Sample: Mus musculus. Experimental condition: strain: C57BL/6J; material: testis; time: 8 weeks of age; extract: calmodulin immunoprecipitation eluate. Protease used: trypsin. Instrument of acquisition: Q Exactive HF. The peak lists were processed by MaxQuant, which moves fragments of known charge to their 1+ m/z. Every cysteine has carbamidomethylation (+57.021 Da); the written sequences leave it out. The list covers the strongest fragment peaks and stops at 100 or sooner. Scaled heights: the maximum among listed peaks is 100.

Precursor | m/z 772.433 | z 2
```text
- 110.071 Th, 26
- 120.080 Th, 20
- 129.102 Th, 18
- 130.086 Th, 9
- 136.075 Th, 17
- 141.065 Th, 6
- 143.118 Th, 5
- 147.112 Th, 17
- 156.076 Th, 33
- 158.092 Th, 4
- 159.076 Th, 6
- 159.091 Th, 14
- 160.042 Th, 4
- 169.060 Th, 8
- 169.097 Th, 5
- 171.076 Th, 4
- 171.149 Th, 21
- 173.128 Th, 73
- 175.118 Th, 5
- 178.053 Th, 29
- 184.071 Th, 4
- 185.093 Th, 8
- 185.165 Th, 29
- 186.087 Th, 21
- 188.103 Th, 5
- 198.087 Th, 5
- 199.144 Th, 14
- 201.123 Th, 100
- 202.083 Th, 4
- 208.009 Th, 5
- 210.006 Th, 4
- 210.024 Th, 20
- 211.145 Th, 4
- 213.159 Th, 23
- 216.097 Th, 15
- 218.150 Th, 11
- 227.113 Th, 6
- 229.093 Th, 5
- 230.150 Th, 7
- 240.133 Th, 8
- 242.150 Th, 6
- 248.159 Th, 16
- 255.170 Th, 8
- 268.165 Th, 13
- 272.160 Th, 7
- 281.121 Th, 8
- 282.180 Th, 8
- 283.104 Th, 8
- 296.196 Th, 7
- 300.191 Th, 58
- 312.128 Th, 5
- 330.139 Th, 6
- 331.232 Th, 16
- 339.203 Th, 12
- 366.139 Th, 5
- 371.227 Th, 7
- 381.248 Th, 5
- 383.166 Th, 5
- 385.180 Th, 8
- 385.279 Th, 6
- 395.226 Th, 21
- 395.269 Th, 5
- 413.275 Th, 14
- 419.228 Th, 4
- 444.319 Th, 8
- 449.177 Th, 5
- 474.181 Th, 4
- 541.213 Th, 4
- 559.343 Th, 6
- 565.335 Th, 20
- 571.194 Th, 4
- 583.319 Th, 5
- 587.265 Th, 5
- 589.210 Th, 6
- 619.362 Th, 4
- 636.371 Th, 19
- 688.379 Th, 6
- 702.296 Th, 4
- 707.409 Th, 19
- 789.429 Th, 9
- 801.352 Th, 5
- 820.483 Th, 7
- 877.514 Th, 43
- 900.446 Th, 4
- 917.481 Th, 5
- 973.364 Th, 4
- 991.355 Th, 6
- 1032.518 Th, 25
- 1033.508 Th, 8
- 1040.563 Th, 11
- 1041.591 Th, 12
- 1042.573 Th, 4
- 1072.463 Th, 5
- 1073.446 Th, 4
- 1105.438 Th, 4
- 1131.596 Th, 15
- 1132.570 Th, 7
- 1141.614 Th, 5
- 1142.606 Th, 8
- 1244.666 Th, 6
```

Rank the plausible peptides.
{"TVVLVDQTEDILAK": 0.99}

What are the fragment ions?
y1-H2O at 129.10 | y1-NH3 at 130.09 | y1 at 147.11 | a2 at 173.13 | b2 at 201.12 | y2 at 218.15 | b3-H2O at 282.18 | b3 at 300.19 | y3 at 331.23 | a4 at 385.28 | y7²⁺ at 395.23 | b4-H2O at 395.27 | b4 at 413.28 | y4 at 444.32 | internal-DQTE at 474.18 | y5 at 559.34 | y6 at 688.38 | y7 at 789.43 | y8 at 917.48 | y9 at 1032.52 | y10 at 1131.60 | y11 at 1244.67

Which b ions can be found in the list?
b2, b3 and b4.

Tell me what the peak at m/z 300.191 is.
The m/z 300.191 peak is b3, meaning the first 3 residues (TVV), charge 1+.

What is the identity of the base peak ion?
The peak at m/z 201.123 comes from b2, that is, the first 2 residues (TV), charge 1+.

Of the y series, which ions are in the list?
y1, y2, y3, y4, y5, y6, y7, y8, y9, y10 and y11.